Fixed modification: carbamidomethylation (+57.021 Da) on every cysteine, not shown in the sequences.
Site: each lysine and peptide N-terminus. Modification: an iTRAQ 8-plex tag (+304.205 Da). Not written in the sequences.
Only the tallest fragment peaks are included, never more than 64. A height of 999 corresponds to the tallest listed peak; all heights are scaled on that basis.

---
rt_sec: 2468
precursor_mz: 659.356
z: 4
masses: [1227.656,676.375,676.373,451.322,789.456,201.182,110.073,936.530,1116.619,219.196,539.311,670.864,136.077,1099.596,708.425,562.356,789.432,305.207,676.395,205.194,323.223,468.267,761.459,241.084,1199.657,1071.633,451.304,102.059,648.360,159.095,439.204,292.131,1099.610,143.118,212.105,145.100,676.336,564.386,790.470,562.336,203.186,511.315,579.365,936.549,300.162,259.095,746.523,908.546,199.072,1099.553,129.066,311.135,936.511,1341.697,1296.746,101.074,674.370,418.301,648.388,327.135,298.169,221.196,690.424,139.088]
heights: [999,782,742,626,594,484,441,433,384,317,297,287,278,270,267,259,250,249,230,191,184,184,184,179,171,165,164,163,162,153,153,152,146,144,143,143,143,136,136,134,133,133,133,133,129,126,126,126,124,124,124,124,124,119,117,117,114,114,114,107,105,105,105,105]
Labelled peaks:
451.32  y1
708.43  y3
539.31  b2
676.37  b3
789.46  b4
936.53  b5
1099.60  b6
1227.66  b7
670.86  b8^2
562.36  y2-NH3
511.32  a2
648.39  a3
1199.66  a7
110.07  immonium H
136.08  immonium Y
Suggested sequence: SFHIFYQLIEGASEEQK, probability 0.99
Formula: C107[13C]14H184N28[15N]2O35 | Theoretical neutral mass: 2633.3951 Da | Explained intensity: 41% | Backbone bonds with an ion: 9 of 16 | Order taken from the database: S1-F2, I9-E14, E15-Q16

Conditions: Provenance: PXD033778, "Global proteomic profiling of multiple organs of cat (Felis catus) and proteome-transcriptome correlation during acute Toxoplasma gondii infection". Organism of origin: Felis catus. Sample details: time: 7 days post-infection. Proteins were digested with trypsin. Analysis was carried out on TripleTOF 5600.